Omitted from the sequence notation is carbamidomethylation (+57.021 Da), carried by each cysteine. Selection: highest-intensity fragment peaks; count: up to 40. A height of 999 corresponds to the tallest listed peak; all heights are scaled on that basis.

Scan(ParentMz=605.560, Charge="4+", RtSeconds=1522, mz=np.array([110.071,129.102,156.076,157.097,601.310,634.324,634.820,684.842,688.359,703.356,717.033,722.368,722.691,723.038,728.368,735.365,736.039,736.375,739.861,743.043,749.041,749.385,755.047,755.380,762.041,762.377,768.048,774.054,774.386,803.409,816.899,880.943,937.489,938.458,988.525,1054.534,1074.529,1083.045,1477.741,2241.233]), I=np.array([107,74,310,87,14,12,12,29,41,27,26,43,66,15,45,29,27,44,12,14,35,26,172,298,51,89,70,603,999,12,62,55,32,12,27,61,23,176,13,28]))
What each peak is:
774.386,y22 3+ 13C
774.054,y22 3+
156.076,y1
755.380,b22 3+
755.047,y21 3+
110.071,imm H
157.097,b2
129.102,a2
816.899,y14 2+
880.943,y15 2+
736.375,y20 3+ 13C
937.489,y16 2+
684.842,y12 2+
735.365,y13 2+
736.039,y20 3+
717.033,y19 3+
634.820,y11 2+ 13C
634.324,y11 2+
Rank 1: VGGGSSTIKYTTTSSSSRKSYKH - very high
Modifications: none; Molecular formula: C102H167N31O37; Monoisotopic mass: 2418.2139 Da

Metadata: The sample analysed here came from Homo sapiens. The experiment used HCD for fragmentation.